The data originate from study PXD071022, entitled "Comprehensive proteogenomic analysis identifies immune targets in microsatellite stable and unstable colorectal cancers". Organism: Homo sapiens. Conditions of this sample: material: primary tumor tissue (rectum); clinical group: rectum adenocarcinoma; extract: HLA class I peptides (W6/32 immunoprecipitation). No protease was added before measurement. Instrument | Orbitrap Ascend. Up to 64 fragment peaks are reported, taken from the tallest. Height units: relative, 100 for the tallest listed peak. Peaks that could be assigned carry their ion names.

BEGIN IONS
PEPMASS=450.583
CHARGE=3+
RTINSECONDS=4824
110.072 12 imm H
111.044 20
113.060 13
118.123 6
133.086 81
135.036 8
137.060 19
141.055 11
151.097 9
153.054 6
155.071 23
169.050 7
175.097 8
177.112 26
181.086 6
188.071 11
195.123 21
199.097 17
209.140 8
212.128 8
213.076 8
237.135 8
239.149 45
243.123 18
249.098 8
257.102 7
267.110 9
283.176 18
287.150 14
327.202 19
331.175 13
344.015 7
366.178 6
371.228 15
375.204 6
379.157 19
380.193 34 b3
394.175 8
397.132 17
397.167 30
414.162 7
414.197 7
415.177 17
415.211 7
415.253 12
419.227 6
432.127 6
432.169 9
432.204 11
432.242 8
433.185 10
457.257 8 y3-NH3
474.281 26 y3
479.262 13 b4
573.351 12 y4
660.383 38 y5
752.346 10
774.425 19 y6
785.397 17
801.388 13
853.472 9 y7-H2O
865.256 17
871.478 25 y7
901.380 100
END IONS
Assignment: LEHVPNSVRLW (0.99)
Mods: none | Elemental formula: C62H96N18O16 | Explained intensity: 19% | Cleavages seen: 6 of 10 | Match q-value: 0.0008 | Protein: Pre-mRNA-processing factor 6 (PRPF6, O94906) | Order taken from the database: L1-H3, R9-W11